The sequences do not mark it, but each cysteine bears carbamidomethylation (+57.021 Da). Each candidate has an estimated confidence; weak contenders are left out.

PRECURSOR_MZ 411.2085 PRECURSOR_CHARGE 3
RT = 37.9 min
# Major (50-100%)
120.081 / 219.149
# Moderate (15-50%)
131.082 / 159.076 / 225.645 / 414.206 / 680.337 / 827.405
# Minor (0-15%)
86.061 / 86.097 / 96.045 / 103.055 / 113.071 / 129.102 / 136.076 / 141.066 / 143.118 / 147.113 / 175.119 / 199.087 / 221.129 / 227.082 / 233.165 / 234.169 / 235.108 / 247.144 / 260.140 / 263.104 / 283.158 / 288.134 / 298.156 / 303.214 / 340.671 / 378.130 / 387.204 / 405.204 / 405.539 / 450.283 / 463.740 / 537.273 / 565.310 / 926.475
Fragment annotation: y1 +R 175.119; y2 +K 303.214; y3 +F 450.283; y3²⁺ 225.645; y4 +D 565.310; y4²⁺ 283.158; y5 +D 680.337; y5²⁺ 340.671; y6 +F 827.405; y6²⁺ 414.206; y7 +V 926.475; y7²⁺ 463.740; y8²⁺ +F 537.273; b2 +GT 159.076; b2-H2O 141.066; b3-H2O 288.134; b4-H2O 387.204; a2 131.082; precursor-H2O³⁺ 405.204; int. FV-CO 219.149; int. FD-CO 235.108; int. FV 247.144; int. FD 263.104; int. FDD 378.130; imm F 120.081; precursor-H2O³⁺ isotope 405.539
Top hit: GTFVFDDFKR [0.99]
Mods: none
Chemical formula: C58H82N14O16
Cleavages seen: 8 of 9
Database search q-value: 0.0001
Organism: Psylliodes chrysocephalus
Measured neutral mass: 1230.604 Da

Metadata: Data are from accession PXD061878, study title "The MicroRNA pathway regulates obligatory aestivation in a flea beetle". Material from Psylliodes chrysocephalus was analysed. The protease used was trypsin. How were the spectra acquired? On Q Exactive, using HCD.